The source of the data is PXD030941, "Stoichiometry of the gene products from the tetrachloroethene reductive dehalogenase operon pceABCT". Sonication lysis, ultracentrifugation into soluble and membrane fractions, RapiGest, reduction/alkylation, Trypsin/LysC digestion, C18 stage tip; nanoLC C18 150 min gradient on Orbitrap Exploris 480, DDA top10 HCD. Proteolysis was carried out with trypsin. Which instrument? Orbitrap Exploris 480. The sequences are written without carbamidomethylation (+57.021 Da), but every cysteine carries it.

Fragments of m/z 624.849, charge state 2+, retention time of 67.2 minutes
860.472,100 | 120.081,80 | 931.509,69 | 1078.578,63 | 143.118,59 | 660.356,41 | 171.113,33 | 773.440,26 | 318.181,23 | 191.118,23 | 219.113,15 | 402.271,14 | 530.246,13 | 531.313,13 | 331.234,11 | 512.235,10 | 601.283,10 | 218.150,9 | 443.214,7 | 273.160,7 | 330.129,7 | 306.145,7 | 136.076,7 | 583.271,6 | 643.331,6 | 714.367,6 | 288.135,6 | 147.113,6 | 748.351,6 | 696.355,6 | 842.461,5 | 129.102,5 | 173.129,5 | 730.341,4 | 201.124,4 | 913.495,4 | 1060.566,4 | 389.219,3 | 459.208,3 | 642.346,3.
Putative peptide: AVFASIEEALAK
Chance of being right: 0.99
Modified residues: none | Molecular formula: C57H93N13O18 | Share of listed intensity explained: 89% | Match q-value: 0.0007 | Neutral mass: 1247.683 Da | Specificity: one end was not made by the enzyme
Ion assignments:
  860.472 y8
  120.081 immonium F
  931.509 y9
  1078.578 y10
  143.118 a2
  660.356 y6
  171.113 b2
  773.440 y7
  318.181 b3
  191.118 int. FA-28
  219.113 int. FA
  402.271 y4
  531.313 y5
  331.234 y3
  218.150 y2
  443.214 int. IEEA
  330.129 int. EEA
  306.145 int. FAS
  643.331 y6-17
  288.135 int. FAS-18
  147.113 y1
  842.461 y8-18
  129.102 y1-18
  201.124 y2-17
  913.495 y9-18
  1060.566 y10-18
  389.219 b4
  459.208 int. SIEE
  642.346 y6-18